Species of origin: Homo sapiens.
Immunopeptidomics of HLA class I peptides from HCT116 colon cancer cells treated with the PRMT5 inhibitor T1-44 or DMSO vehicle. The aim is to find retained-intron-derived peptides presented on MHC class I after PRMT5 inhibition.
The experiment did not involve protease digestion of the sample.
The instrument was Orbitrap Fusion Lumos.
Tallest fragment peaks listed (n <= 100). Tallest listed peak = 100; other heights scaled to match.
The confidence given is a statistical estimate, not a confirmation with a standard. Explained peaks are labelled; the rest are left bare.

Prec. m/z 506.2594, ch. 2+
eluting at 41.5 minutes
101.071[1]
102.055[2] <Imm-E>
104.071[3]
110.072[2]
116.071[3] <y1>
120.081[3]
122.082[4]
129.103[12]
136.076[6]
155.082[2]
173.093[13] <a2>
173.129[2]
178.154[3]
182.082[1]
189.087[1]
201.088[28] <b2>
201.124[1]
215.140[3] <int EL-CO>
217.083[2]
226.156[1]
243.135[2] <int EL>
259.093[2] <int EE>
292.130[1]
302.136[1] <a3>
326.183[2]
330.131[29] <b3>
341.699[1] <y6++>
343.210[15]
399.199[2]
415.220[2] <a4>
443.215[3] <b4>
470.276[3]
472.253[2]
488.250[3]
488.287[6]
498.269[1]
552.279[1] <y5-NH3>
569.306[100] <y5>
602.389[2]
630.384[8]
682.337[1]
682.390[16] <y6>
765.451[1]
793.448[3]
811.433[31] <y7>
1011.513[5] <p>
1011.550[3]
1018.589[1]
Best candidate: AEELEAPRP 0.98
PTMs: none
Monoisotopic mass: 1010.5033 Da
Mass error: +1.0 ppm
From protein: Anoctamin-8 (ANO8, Q9HCE9)
Location: 1097-1105
Species: Homo sapiens
Order taken from the database: A1-E2, E5-R8